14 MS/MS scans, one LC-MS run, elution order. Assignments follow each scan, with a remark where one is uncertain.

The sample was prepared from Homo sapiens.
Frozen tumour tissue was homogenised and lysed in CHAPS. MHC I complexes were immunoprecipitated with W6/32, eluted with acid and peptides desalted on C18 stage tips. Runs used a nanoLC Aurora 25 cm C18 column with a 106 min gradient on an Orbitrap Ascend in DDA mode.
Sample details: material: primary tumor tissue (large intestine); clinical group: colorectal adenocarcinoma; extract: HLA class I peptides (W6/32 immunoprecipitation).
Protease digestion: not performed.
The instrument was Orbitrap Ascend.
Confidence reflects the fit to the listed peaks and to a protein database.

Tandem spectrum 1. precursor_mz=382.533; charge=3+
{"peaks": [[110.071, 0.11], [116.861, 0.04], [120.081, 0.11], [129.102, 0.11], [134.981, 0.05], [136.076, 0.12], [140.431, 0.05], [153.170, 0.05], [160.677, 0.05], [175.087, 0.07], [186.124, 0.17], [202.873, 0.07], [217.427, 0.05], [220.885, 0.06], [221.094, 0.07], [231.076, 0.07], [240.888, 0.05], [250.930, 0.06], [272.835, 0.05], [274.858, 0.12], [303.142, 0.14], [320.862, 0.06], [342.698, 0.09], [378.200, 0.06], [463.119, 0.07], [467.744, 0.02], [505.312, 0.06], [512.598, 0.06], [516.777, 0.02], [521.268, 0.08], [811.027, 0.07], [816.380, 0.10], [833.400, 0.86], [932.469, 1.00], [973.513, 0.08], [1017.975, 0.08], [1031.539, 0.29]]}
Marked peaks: no ion series assigned
Ranked matches: unassigned

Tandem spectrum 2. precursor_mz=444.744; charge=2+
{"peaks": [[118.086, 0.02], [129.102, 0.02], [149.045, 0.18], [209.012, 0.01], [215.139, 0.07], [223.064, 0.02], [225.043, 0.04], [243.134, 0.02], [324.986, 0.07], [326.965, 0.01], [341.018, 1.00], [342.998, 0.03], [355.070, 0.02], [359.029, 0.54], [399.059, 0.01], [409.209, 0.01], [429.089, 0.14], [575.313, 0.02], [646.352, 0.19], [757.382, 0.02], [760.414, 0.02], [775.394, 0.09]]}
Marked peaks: y1 118.086 | a2 215.139 | b2 243.134 | y5 575.313 | y6 646.352 | y7-H2O 757.382 | y7 775.394
Ranked matches:
#1 LEATAERV	60%
#2 IEAETRAV	20%
#3 LEAVSDRV	10%

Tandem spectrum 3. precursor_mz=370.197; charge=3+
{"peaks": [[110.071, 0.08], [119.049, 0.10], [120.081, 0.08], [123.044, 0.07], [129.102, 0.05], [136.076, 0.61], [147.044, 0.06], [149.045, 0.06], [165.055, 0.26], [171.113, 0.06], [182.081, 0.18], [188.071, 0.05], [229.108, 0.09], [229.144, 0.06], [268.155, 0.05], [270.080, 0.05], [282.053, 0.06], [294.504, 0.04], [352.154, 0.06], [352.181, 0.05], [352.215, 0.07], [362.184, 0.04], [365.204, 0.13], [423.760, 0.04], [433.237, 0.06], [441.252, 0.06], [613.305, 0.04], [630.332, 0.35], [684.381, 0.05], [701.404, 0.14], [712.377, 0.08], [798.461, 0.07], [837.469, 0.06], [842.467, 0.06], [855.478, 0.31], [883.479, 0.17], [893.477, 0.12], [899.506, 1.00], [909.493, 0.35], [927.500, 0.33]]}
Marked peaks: imm. Y 136.076 | y1 182.081 | b4-NH3^2+ 229.108 | b6^2+ 365.204 | b5-NH3 613.305 | b5 630.332 | b6-NH3 712.377 | a8 899.506 | b8-H2O 909.493 | b8 927.500
Ranked matches:
#1 TTRDRVPTY	80%

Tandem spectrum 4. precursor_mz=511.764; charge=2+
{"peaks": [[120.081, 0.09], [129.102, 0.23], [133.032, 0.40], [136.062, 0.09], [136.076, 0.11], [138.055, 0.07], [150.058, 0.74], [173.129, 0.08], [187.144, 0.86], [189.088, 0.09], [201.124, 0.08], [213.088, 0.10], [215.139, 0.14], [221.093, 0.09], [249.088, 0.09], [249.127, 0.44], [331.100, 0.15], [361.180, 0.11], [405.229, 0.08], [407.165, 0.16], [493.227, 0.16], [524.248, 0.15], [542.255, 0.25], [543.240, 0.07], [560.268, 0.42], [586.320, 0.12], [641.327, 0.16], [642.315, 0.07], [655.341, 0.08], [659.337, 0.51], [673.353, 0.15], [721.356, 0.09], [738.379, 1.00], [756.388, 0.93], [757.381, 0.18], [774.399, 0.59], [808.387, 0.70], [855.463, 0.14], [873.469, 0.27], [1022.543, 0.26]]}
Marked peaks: y1 150.058 | internal TV-CO 173.129 | a2 187.144 | internal ST 189.088 | internal TV 201.124 | b2 215.139 | y2 249.127 | b5 586.320 | b6-H2O 655.341 | b6 673.353 | b7-H2O 756.388 | b7-NH3 757.381 | b7 774.399 | y7 808.387 | b8-H2O 855.463 | b8 873.469
Ranked matches:
#1 TIKENSTVM	90%
Elemental formula: C42H75N11O16S | Matched intensity: 53%

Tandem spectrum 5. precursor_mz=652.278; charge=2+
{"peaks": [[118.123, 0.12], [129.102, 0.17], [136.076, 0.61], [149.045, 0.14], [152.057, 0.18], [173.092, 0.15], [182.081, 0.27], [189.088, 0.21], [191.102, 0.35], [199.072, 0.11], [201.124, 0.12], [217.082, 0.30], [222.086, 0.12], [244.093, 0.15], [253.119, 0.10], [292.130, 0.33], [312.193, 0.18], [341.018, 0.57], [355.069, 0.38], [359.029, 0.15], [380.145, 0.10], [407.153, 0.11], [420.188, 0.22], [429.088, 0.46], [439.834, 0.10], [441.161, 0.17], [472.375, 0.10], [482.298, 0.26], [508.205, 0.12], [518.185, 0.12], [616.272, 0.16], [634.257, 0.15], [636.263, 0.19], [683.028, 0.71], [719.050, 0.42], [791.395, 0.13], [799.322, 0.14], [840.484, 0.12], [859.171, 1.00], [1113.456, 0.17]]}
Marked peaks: imm. Y 136.076 | y2-H2O 173.092 | a2 189.088 | y2 191.102 | b2-H2O 199.072 | b2 217.082 | b3 380.145 | internal YQD 407.153 | internal YQQ 420.188 | b4 508.205 | b5 636.263 | b6 799.322 | b9 1113.456
Ranked matches:
#1 SEYQQYQDATA	95%
Elemental formula: C55H78N14O23 | Matched intensity: 29%

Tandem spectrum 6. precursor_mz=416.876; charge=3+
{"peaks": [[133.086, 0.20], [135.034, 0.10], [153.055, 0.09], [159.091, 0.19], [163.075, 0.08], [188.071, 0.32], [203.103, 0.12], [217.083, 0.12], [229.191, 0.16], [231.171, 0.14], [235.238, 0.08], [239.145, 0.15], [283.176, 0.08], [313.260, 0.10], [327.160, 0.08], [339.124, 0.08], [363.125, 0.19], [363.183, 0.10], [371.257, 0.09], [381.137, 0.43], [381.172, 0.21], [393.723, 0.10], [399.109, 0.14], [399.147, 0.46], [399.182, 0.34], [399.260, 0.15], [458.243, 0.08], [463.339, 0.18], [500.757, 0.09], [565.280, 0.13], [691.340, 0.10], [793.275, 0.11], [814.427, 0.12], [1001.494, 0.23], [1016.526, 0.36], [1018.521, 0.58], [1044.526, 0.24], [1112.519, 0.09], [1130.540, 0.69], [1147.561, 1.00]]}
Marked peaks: imm. W 159.091 | a2 203.103 | y7-H2O^2+ 500.757 | y8-H2O^2+ 565.280 | y7-NH3 1001.494 | a8 1016.526 | y7 1018.521 | b8 1044.526 | y8-NH3 1130.540 | y8 1147.561
Ranked matches:
#1 TEERFRPQW	55%

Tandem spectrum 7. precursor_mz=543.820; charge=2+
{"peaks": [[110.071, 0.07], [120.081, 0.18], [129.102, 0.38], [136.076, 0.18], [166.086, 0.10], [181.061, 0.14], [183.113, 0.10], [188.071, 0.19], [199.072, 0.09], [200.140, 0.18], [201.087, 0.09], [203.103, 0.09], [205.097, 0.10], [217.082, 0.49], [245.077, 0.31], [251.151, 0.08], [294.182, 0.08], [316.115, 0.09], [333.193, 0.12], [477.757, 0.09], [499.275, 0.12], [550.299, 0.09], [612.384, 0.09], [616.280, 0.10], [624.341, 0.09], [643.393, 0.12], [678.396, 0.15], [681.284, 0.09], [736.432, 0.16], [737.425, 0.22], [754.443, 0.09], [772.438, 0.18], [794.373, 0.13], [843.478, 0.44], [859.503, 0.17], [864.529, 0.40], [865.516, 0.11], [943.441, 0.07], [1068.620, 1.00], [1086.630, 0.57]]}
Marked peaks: a2 200.140 | y1 205.097 | y2 333.193 | b6-NH3 624.341 | b7-H2O 736.432 | b7-NH3 737.425 | b7 754.443 | y7 859.503 | b8-H2O 864.529 | b8-NH3 865.516 | precursor 1086.630
Ranked matches:
#1 QVAKDVLKW	85%
Elemental formula: C51H83N13O13 | Matched intensity: 29%
Another precursor seems to contribute: DEAEVHLKF/2 at m/z 544.28, with y1 166.086 | b2 245.077 | y2 294.182 | b3 316.115 | y5 643.393 | b6 681.284 | y6 772.438 | b7 794.373 | y7 843.478

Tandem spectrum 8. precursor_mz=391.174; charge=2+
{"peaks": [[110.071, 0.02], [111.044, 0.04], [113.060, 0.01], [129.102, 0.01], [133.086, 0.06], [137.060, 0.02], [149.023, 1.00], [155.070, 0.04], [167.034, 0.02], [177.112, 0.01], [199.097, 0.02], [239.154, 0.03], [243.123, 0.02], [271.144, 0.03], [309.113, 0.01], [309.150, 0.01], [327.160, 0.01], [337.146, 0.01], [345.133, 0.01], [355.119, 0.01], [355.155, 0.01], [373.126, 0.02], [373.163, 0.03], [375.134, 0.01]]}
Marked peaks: no ion series assigned
Ranked matches: unknown

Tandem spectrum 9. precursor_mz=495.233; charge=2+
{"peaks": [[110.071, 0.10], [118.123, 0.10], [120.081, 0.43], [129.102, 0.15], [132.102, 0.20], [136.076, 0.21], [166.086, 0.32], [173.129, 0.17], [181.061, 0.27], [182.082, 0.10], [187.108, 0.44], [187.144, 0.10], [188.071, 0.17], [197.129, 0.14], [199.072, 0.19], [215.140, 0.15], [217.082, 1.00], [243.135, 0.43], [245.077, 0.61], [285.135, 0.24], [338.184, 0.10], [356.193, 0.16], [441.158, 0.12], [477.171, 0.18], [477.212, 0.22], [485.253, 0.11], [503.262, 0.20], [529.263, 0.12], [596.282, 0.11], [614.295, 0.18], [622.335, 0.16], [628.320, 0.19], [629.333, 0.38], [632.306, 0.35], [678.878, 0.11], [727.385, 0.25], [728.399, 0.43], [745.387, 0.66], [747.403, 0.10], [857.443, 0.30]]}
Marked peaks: imm. H 110.071 | imm. F 120.081 | internal EL-CO 215.140 | a2 217.082 | internal EL 243.135 | b2 245.077 | internal FH 285.135 | y3-H2O 338.184 | y3 356.193 | y4-H2O 485.253 | y4 503.262 | y5-H2O 614.295 | y5 632.306 | y6-H2O 727.385 | y6 745.387
Ranked matches:
#1 DELEFHTV	90%
Elemental formula: C44H64N10O16 | Matched intensity: 50%

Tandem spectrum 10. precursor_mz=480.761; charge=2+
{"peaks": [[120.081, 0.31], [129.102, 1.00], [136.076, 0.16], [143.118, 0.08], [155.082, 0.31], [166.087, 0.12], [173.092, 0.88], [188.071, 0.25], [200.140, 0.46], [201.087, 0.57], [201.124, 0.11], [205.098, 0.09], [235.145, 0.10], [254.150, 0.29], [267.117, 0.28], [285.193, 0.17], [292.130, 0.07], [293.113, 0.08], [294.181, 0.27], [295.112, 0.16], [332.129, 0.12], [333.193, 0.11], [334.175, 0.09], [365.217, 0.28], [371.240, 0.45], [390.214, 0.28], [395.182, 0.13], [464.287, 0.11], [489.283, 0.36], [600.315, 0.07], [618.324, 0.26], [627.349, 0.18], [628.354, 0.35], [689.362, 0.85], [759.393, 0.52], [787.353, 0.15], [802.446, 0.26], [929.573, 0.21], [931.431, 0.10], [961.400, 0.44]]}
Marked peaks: y1 205.098 | b3-H2O 254.150 | internal VGK 285.193 | y2 333.193 | y3 390.214 | y4 489.283 | y5-H2O 600.315 | y5 618.324 | y6 689.362 | y7 802.446
Ranked matches:
#1 GTIAEVGKW	99%
Elemental formula: C44H69N11O13 | Matched intensity: 25%
Another precursor seems to contribute: AEMYVAKF/2 at m/z 479.74, with y1 166.087 | b2 201.087 | y2 294.181 | b3 332.129 | y3 365.217 | y4 464.287 | y5 627.349

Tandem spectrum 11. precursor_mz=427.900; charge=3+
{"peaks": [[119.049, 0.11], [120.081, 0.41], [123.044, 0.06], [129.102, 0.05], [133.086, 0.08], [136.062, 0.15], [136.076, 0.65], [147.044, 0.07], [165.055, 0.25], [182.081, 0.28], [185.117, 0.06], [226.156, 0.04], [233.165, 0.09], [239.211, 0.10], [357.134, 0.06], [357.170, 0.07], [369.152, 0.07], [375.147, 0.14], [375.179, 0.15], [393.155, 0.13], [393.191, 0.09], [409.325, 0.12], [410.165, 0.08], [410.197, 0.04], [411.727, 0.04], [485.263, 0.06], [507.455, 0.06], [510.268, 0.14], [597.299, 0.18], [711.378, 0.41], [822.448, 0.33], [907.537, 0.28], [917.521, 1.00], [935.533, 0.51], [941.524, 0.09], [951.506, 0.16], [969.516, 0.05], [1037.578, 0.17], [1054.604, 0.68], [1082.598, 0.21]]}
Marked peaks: b7^2+ 411.727 | y8^2+ 485.263 | internal ICRH 510.268 | b7 822.448 | a8 907.537 | b8-H2O 917.521 | b8 935.533 | y8-H2O 951.506 | y8 969.516 | y9 1082.598
Ranked matches:
#1 QALICRHLGRD	60%

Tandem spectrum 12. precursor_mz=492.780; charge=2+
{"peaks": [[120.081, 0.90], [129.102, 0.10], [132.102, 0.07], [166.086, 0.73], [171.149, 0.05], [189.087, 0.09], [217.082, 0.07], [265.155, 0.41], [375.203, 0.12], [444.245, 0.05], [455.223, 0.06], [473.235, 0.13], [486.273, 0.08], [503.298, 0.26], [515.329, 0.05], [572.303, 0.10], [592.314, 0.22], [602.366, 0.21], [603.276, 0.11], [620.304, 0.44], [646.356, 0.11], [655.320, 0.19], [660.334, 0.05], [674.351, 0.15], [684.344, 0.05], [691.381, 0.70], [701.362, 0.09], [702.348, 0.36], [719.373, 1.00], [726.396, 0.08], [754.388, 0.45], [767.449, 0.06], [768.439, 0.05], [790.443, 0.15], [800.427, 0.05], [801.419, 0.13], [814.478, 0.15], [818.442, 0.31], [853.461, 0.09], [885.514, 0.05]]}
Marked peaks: imm. F 120.081 | y1 132.102 | b6 655.320 | a7 726.396 | b7 754.388 | b8 853.461
Ranked matches:
#1 FLHAADVVL	35%
#2 LHFQEVVL	15%
Another precursor seems to contribute: SEKQFVVF/2 at m/z 492.26, with y1 166.086 | b2 217.082 | y2 265.155 | b4 473.235 | b5 620.304 | b6 719.373 | y6 767.449 | b7 818.442

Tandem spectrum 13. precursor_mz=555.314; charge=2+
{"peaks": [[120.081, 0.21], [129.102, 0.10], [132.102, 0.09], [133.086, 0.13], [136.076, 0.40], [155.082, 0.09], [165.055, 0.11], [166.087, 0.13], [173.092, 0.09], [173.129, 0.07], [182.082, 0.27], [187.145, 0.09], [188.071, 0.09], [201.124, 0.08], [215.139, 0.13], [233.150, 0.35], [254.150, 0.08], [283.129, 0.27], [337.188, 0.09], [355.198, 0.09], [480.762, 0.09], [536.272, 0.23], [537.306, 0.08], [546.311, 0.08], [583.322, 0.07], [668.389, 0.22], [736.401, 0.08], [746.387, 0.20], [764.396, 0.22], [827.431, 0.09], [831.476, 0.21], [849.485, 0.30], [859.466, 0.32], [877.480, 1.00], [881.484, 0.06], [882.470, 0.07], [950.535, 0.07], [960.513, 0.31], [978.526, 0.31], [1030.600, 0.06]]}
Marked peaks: y1 132.102 | imm. Y 136.076 | y2-H2O 215.139 | y2 233.150 | b8-H2O^2+ 480.762 | precursor-H2O^2+ 546.311 | b5-H2O 583.322 | a6 736.401 | b6-H2O 746.387 | b6 764.396 | a7 849.485 | b7-H2O 859.466 | b7 877.480 | a8 950.535 | b8-H2O 960.513 | b8 978.526
Ranked matches:
#1 ETIRTYLTI	90%
Elemental formula: C50H84N12O16 | Matched intensity: 57%

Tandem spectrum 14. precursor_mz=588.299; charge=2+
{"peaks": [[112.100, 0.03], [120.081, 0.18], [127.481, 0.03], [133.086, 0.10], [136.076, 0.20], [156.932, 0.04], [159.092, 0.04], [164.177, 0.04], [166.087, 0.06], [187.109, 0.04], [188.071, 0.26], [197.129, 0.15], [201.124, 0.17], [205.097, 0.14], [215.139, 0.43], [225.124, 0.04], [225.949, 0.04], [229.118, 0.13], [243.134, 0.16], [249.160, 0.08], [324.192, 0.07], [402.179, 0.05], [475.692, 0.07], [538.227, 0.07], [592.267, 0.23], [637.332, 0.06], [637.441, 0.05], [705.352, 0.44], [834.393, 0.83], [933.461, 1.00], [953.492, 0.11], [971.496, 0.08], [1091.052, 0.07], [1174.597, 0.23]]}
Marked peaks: imm. W 159.092 | internal VE-CO 201.124 | y1 205.097 | a2 215.139 | b2-H2O 225.124 | internal VE 229.118 | b2 243.134 | b3-H2O 324.192 | y4 592.267 | y5 705.352 | y6 834.393 | y7 933.461 | b8-H2O 953.492 | b8 971.496
Ranked matches:
#1 EIVELRQCW	98%
Elemental formula: C52H82N14O15S | Matched intensity: 68%